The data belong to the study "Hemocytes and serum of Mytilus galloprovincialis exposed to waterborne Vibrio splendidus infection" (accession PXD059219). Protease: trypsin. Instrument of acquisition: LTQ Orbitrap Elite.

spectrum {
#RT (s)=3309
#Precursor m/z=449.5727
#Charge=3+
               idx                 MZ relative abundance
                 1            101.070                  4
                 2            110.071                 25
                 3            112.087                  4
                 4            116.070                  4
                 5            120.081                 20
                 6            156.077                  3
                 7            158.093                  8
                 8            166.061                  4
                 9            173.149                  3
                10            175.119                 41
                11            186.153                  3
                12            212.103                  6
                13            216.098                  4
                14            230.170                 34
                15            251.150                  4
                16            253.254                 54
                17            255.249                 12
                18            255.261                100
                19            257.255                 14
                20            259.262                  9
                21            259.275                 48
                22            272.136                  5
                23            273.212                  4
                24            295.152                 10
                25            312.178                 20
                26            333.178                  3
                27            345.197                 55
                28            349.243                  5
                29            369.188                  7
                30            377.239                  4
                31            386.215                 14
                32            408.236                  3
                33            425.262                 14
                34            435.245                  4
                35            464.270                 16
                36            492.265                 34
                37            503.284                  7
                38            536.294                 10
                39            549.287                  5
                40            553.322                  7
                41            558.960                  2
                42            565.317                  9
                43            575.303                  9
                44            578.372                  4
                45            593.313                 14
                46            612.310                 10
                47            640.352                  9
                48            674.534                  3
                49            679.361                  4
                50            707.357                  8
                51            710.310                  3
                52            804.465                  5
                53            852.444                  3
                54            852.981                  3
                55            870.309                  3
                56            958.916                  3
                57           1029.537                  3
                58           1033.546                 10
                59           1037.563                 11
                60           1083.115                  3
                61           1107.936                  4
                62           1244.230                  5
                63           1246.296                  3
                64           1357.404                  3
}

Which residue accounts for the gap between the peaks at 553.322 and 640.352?
A residue mass of 87.032, that of serine (S), matches the observed gap of 87.030.

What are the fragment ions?
175.12 y1 +R; 312.18 y2 +H; 425.26 y3 +L; 553.32 y4 +Q; 640.35 y5 +S; 345.20 b1 +[+229.1629]-D; 492.27 b2 +F; 593.31 b3 +T; 707.36 b4 +N; 158.09 y1-NH3; 295.15 y2-NH3; 408.24 y3-NH3; 536.29 y4-NH3; 369.19 y6-NH3++; 575.30 b3-H2O; 464.27 a2; 565.32 a3; 679.36 a4; 216.10 internal TN; 251.15 internal LH; 101.07 imm Q; 110.07 imm H; 112.09 imm R-NH3; 120.08 imm F; 230.17 whole tag

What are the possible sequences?
1. [+229.1629]-DFTNSQLHR (confidence 99%)

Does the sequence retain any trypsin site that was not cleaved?
It has none.

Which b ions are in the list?
b1, b2, b3 and b4.

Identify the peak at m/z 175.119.
m/z 175.119 is y1: the last residue (R), charge 1+.